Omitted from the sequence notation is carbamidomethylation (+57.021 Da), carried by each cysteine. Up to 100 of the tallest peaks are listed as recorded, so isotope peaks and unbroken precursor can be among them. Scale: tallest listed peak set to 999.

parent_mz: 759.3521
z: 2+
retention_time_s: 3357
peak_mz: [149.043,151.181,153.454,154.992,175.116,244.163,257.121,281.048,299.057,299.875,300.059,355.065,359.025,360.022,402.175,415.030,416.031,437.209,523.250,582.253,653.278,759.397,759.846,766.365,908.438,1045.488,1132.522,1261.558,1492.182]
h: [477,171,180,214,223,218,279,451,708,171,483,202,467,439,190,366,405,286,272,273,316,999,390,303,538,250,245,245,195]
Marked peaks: y1 (175.116), y3 (437.209), y5 (653.278), y6 (766.365), y8 (908.438), y9 (1045.488), y9^2+ (523.250), y10 (1132.522), y11 (1261.558), b3 (257.121)
What it could be:
1. AGQESHAAITDFDR | 99%
PTMs: none
Bonds covered: 8 of 13
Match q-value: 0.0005
Stretches of unproven order: A1-Q3, T10-D11, F12-D13

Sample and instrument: The study identifies Nicotiana benthamiana proteins that bind RNA fragments or signal sequences involved in selective small-RNA accumulation. RNA baits were used to trap interacting proteins, which were then identified by LC-MS/MS. Sample conditions: organism: Nicotiana benthamiana. Protease used: trypsin. Fragment spectra were generated by HCD and measured on Orbitrap Exploris 480.